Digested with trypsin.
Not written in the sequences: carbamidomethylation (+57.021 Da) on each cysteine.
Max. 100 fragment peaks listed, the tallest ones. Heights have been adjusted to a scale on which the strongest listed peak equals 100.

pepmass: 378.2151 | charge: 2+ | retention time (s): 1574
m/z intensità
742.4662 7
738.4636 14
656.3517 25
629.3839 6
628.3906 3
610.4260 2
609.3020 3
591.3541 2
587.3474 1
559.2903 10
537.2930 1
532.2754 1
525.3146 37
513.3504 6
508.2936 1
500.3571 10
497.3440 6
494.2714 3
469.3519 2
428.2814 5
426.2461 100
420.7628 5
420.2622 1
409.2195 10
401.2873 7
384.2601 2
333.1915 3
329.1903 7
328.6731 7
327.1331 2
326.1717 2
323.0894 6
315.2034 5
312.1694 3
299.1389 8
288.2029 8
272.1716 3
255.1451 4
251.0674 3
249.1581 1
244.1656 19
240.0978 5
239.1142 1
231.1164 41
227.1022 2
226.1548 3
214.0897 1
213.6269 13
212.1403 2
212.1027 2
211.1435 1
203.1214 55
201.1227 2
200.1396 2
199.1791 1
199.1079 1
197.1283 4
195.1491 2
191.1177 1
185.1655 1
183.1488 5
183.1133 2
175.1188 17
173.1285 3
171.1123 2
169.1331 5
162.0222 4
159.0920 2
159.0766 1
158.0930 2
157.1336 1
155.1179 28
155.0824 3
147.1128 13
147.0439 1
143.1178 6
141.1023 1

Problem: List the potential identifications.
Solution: VMVPGPR (0.99)

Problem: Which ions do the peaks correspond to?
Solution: [(426.2461, "y4"), (203.1214, "a2"), (231.1164, "b2"), (525.3146, "y5"), (656.3517, "y6"), (175.1188, "y1"), (213.6269, "y4^2+"), (329.1903, "y3"), (169.1331, "internal VP-28"), (197.1283, "internal VP"), (255.1451, "y2-17"), (155.0824, "internal PG"), (272.1716, "y2"), (158.0930, "y1-17")]

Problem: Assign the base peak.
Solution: m/z 426.2461 = y4; the last 4 residues (PGPR), charge 1+.

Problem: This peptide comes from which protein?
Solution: Epiplakin (EPPK1, P58107), residues 1194 to 1200.

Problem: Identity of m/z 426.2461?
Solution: It is y4 at m/z 426.2461: the last 4 residues (PGPR), charge 1+.